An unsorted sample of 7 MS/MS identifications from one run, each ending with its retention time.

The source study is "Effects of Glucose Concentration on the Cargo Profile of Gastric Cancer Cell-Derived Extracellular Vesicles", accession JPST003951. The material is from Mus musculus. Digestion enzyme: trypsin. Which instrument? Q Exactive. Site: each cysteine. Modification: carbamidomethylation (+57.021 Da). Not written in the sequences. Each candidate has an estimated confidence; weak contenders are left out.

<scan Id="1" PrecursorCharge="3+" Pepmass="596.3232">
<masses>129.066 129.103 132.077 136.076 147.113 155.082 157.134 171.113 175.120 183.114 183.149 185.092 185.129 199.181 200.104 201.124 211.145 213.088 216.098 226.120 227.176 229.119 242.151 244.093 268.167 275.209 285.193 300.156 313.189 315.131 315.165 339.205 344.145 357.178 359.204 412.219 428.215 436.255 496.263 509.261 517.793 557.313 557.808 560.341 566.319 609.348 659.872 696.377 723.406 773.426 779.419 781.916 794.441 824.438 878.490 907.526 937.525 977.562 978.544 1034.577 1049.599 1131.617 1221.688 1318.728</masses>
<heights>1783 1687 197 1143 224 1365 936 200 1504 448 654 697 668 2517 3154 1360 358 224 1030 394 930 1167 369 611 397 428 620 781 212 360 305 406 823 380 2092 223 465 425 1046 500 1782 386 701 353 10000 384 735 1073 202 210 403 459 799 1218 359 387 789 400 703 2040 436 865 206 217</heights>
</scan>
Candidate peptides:
- GAALDLDPPLQSIHPSR, 0.99
Interpreted peaks: 129.07 -> b(2), 157.13 -> int. AL-CO, 175.12 -> y(1), 183.11 -> int. SI-H2O, 183.15 -> int. PL-CO, 185.09 -> int. PS, 185.13 -> int. AL, 200.10 -> b(3), 201.12 -> int. SI, 211.15 -> int. PL, 213.09 -> int. DP, 216.10 -> int. QS, 229.12 -> int. LD, 242.15 -> int. LQ, 285.19 -> a(4), 300.16 -> int. ALD, 313.19 -> b(4), 339.21 -> int. PLQ, 344.15 -> int. DLD, 359.20 -> y(3), 428.22 -> b(5), 436.26 -> int. PPLQ, 496.26 -> y(4), 517.79 -> y(9)^2, 557.31 -> y(10)-H2O^2, 557.81 -> y(10)-NH3^2, 566.32 -> y(10)^2, 609.35 -> y(5), 696.38 -> y(6), 824.44 -> y(7), 937.53 -> y(8), 1034.58 -> y(9)
Recorded at 40.8 min

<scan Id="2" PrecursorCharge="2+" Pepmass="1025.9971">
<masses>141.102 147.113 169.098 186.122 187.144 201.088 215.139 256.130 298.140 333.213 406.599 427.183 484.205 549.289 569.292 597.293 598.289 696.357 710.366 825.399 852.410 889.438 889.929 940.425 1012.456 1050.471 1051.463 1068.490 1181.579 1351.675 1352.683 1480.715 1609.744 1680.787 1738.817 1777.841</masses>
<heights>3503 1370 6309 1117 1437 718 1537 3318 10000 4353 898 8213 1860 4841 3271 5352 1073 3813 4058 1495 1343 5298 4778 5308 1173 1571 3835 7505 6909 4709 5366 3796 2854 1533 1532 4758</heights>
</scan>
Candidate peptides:
- SSVPAEEGLIQDEFSESVK, 0.99
Interpreted peaks: 141.10 -> int. PA-CO, 147.11 -> y(1), 169.10 -> int. PA, 201.09 -> int. AE, 256.13 -> b(3)-H2O, 298.14 -> int. PAE, 333.21 -> y(3), 427.18 -> int. PAEE, 484.21 -> int. PAEEG, 549.29 -> y(5), 696.36 -> y(6), 825.40 -> y(7), 852.41 -> b(9)-H2O, 940.43 -> y(8), 1050.47 -> y(9)-H2O, 1051.46 -> y(9)-NH3, 1068.49 -> y(9), 1181.58 -> y(10), 1351.68 -> y(12), 1352.68 -> y(12) iso1, 1480.72 -> y(13), 1609.74 -> y(14), 1680.79 -> y(15), 1777.84 -> y(16)
Recorded at 46.7 min

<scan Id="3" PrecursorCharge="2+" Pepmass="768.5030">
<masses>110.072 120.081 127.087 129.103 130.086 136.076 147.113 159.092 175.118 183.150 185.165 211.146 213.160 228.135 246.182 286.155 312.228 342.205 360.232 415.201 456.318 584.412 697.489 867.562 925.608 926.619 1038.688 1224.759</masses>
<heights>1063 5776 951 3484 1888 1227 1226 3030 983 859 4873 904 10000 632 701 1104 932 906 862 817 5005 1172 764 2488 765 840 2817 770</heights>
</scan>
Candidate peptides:
- IVVWLDLLKPIVK, 0.99
Interpreted peaks: 129.10 -> y(1)-H2O, 130.09 -> y(1)-NH3, 147.11 -> y(1), 159.09 -> Imm-W, 183.15 -> int. PI-CO, 185.17 -> a(2), 211.15 -> int. PI, 213.16 -> b(2), 246.18 -> y(2), 286.16 -> int. VW, 312.23 -> b(3), 342.21 -> int. LDL, 456.32 -> y(4), 584.41 -> y(5), 925.61 -> y(8), 926.62 -> y(8) iso1, 1038.69 -> y(9)
Recorded at 69.7 min

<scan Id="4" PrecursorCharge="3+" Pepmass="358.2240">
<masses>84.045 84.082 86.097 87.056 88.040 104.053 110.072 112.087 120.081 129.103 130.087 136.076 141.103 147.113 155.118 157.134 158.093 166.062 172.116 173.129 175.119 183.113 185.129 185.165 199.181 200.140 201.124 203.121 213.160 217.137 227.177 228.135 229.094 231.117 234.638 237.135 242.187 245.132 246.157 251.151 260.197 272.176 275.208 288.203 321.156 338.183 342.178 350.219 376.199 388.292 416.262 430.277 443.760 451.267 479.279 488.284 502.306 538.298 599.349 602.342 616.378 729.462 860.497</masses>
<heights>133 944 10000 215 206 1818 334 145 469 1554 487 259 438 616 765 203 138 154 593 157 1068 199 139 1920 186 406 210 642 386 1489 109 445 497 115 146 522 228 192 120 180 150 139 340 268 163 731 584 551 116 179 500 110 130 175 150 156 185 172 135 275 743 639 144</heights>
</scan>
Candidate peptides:
- LVMLNNLKK, 0.99
Interpreted peaks: 84.08 -> Imm-K-NH3, 86.10 -> Imm-L/I, 87.06 -> Imm-N, 104.05 -> Imm-M, 129.10 -> y(1)-H2O, 130.09 -> y(1)-NH3, 147.11 -> y(1), 185.17 -> a(2), 200.14 -> int. LN-CO, 203.12 -> int. VM-CO, 213.16 -> b(2), 217.14 -> int. ML-CO, 228.14 -> int. LN, 229.09 -> int. NN, 231.12 -> int. VM, 242.19 -> int. LK, 245.13 -> int. ML, 275.21 -> y(2), 342.18 -> int. LNN, 388.29 -> y(3), 599.35 -> y(5)-NH3, 616.38 -> y(5), 729.46 -> y(6), 860.50 -> y(7)
Recorded at 23.4 min

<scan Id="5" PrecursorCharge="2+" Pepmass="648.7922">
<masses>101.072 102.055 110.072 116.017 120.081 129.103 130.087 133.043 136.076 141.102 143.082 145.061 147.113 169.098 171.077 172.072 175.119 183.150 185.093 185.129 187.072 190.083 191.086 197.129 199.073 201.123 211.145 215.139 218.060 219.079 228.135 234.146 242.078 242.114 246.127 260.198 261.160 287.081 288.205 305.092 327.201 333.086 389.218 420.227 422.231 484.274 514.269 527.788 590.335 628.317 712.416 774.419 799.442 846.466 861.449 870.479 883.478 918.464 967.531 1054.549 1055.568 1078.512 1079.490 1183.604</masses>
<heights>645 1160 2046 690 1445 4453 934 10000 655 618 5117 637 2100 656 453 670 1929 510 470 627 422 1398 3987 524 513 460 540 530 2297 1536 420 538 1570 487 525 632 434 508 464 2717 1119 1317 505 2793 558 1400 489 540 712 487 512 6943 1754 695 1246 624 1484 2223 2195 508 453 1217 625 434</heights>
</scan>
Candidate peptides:
- SMCGSPSGICLK, 0.99
Interpreted peaks: 129.10 -> y(1)-H2O, 130.09 -> y(1)-NH3, 133.04 -> Imm-C(cam), 147.11 -> y(1), 191.09 -> a(2), 219.08 -> b(2), 242.11 -> int. GSP, 260.20 -> y(2), 287.08 -> int. CGS-H2O, 305.09 -> int. CGS, 420.23 -> y(3), 422.23 -> y(8)-H2O^2, 590.34 -> y(5), 628.32 -> int. PSGICL, 774.42 -> y(7), 861.45 -> y(8), 918.46 -> y(9), 1078.51 -> y(10)
Recorded at 24.0 min

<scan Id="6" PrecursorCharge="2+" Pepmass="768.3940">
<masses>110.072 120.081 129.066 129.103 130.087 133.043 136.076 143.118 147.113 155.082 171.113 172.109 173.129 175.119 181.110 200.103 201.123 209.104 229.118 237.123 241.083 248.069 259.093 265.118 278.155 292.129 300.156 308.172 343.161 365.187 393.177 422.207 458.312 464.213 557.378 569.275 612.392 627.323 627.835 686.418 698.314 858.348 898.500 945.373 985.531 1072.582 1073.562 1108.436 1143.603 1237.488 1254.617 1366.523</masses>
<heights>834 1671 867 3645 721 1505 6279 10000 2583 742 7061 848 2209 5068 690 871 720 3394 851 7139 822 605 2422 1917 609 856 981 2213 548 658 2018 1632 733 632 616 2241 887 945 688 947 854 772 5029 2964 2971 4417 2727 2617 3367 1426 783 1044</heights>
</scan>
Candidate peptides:
- TYQASSPDEVALVR, 0.99
Interpreted peaks: 136.08 -> Imm-Y, 175.12 -> y(1), 237.12 -> a(2), 265.12 -> b(2), 300.16 -> int. EVA, 343.16 -> int. ASSP, 365.19 -> a(3), 393.18 -> b(3), 458.31 -> y(4), 464.21 -> b(4), 557.38 -> y(5), 627.32 -> y(12)-H2O^2, 686.42 -> y(6), 898.50 -> y(8), 985.53 -> y(9), 1143.60 -> y(11)
Recorded at 28.3 min

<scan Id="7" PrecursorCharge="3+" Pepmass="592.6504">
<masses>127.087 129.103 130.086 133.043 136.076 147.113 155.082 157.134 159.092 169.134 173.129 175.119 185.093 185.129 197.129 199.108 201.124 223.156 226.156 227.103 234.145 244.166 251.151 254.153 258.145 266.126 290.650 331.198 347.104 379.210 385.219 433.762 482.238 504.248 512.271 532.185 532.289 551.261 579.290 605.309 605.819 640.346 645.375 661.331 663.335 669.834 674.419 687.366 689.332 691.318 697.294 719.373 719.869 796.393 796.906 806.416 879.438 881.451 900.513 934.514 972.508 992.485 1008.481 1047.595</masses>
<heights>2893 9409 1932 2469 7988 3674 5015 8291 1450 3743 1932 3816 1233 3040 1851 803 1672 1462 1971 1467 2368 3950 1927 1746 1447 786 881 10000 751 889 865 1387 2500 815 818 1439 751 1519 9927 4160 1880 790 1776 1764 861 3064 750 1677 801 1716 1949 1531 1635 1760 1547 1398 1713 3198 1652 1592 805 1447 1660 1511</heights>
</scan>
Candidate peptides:
- ALGPVESLQGHLQDPSK, 0.99
Interpreted peaks: 129.10 -> y(1)-H2O, 130.09 -> y(1)-NH3, 147.11 -> y(1), 157.13 -> a(2), 185.13 -> b(2), 234.15 -> y(2), 254.15 -> int. GPV, 331.20 -> y(3), 379.21 -> int. HLQ, 512.27 -> y(14)^3, 605.31 -> y(11)^2, 661.33 -> y(12)-NH3^2, 669.83 -> y(12)^2, 687.37 -> y(6), 719.37 -> y(13)^2, 719.87 -> y(13)^2 iso1, 806.42 -> y(7)-H2O, 881.45 -> y(8), 934.51 -> b(10)-H2O, 992.49 -> y(9)-NH3
Recorded at 33.4 min